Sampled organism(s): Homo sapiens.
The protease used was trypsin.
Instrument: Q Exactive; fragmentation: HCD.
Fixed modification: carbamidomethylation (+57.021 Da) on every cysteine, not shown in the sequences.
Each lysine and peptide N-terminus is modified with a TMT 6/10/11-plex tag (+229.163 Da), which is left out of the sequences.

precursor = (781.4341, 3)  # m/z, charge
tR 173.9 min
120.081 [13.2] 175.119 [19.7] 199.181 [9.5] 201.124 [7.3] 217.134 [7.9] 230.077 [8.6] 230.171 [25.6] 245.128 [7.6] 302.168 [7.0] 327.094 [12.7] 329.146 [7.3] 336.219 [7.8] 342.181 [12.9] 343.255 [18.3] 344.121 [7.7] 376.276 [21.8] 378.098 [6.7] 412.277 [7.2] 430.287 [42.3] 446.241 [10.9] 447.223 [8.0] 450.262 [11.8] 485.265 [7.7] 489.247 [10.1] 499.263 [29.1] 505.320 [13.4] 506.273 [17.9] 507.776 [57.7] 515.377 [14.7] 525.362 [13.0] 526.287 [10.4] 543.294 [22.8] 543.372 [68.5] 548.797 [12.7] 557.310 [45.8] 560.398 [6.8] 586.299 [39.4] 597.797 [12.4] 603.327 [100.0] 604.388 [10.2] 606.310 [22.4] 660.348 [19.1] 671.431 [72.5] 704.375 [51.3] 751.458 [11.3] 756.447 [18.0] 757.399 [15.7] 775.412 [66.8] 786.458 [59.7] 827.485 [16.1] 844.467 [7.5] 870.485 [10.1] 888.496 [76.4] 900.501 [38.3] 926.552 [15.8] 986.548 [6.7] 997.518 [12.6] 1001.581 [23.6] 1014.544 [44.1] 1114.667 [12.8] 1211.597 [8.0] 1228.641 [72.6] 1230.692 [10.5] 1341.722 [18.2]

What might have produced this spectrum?
* LSIQDNNVDLILATPPFSR (prob. 99%)

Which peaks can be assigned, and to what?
[(175.119, "y1"), (506.273, "y4"), (603.327, "y5"), (302.168, "y5^2+"), (704.375, "y6"), (775.412, "y7"), (888.496, "y8"), (1001.581, "y9"), (1114.667, "y10"), (343.255, "b1"), (430.287, "b2"), (543.372, "b3"), (671.431, "b4"), (786.458, "b5"), (900.501, "b6"), (1014.544, "b7"), (1228.641, "b9"), (1341.722, "b10"), (245.128, "y2-17"), (489.247, "y4-17"), (586.299, "y5-17"), (757.399, "y7-18"), (870.485, "y8-18"), (412.277, "b2-18"), (525.362, "b3-18"), (997.518, "b7-17"), (515.377, "a3"), (986.548, "a7"), (201.124, "internal-SI"), (230.077, "internal-DN"), (329.146, "internal-NVD"), (342.181, "internal-PPF"), (344.121, "internal-DNN"), (120.081, "imm F"), (230.171, "tag ion")]

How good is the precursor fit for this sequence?
The calculated m/z is 781.4354, so the error is -1.7 ppm.

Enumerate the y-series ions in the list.
y1, y4, y5, y6, y7, y8, y9 and y10.